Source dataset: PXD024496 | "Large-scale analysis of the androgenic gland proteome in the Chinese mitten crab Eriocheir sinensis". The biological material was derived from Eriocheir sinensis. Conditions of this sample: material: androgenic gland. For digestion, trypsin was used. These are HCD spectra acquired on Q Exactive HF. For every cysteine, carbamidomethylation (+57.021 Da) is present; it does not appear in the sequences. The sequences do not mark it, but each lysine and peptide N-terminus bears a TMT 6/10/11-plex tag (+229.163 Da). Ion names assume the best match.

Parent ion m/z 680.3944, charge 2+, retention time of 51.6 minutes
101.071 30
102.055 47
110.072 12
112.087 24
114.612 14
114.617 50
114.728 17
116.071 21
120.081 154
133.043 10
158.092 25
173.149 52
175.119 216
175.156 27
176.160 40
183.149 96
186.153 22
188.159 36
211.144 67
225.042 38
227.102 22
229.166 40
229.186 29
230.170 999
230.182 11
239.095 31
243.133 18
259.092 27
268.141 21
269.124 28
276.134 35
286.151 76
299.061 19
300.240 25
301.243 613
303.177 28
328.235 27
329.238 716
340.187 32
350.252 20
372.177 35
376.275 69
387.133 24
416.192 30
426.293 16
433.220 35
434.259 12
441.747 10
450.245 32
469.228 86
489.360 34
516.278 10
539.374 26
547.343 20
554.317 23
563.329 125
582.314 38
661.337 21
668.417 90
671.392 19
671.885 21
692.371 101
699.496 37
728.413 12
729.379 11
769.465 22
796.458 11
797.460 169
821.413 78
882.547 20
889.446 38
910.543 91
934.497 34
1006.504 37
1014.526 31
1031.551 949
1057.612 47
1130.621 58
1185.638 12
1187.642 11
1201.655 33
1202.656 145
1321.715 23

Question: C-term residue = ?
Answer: R = arginine.

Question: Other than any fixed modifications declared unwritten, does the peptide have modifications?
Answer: No, nothing to report.

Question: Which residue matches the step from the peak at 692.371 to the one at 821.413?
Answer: The gap comes to 129.042. The residue that fits is glutamate (E), residue mass 129.043.

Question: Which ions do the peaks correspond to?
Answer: 175.119 (y(1)); 303.177 (y(2)); 450.245 (y(3)); 563.329 (y(4)); 692.371 (y(5)); 821.413 (y(6)); 934.497 (y(7)); 1031.551 (y(8)); 516.278 (y(8)++); 329.238 (b(1)); 426.293 (b(2)); 539.374 (b(3)); 668.417 (b(4)); 797.460 (b(5)); 910.543 (b(6)); 1057.612 (b(7)); 158.092 (y(1)-NH3); 286.151 (y(2)-NH3); 433.220 (y(3)-NH3); 1014.526 (y(8)-NH3); 301.243 (a(1)); 769.465 (a(5)); 882.547 (a(6)); 671.392 (prec-H2O++); 671.885 (prec-NH3++); 183.149 (int PI-CO); 211.144 (int PI); 243.133 (int IE); 259.092 (int EE); 276.134 (int FQ); 340.187 (int PIE); 372.177 (int IEE); 469.228 (int PIEE); 582.314 (int PIEEL); 729.379 (int PIEELF); 101.071 (imm. Q); 102.055 (imm. E); 112.087 (imm. R-NH3); 120.081 (imm. F); 230.170 (tag ion)

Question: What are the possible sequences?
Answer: {"VPIEELFQR": 0.99}

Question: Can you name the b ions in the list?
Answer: b1, b2, b3, b4, b5, b6 and b7.

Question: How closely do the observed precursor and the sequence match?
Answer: theoretical_mz=680.3953; error=-1.4 ppm.